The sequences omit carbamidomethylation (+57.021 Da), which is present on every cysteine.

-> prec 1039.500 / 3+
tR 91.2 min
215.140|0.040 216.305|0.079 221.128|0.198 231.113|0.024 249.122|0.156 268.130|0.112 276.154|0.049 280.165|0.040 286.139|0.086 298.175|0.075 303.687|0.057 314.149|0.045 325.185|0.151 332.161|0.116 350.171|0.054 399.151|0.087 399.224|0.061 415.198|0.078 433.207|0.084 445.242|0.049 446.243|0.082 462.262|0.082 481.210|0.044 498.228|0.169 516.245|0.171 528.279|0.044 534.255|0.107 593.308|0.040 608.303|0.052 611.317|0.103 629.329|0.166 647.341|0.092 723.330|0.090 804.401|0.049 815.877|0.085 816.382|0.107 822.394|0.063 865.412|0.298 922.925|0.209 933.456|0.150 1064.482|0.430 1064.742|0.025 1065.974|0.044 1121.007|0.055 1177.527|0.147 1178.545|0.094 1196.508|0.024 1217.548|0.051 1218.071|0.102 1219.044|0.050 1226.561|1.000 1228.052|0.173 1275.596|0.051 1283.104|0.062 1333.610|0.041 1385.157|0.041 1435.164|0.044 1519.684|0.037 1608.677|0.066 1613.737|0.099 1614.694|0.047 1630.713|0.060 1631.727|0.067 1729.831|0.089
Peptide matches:
- TFTTTLPNIPADDVPLGADEDENVEMRR (confidence 90%)
Modifications: none
Molecular formula: C132H210N36O49S
Monoisotopic mass: 3115.4768 Da
Share of listed intensity explained: 60%
Bonds covered: 11 of 27
Organism: Streptococcus mutans
Neutral mass: 3115.478 Da
What each peak is: 462.26 [y3]; 933.46 [y7]; 1177.53 [y9]; 815.88 [y14^2]; 1729.83 [y15]; 865.41 [y15^2]; 922.93 [y16^2]; 1064.48 [y19^2]; 1226.56 [y22^2]; 1283.10 [y23^2]; 249.12 [b2]; 350.17 [b3]; 1613.74 [y14-17]; 1218.07 [y22-17^2]; 231.11 [b2-18]; 332.16 [b3-18]; 433.21 [b4-18]; 534.26 [b5-18]; 647.34 [b6-18]; 221.13 [a2]; 215.14 [internal TL]; 325.19 [internal LPN]; 399.15 [internal PADD]; 608.30 [internal PNIPAD]; 816.38 [y14^2 iso1]

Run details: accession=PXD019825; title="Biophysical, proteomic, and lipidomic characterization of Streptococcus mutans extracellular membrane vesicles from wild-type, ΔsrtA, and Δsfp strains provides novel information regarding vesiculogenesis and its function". In terms of species, the sample is from Streptococcus mutans serotype C. Sample conditions: material: cytoplasmic membrane; medium: Terleckyj defined medium; genotype: wild type. The proteins underwent trypsin digestion. Recorded on Q Exactive HF.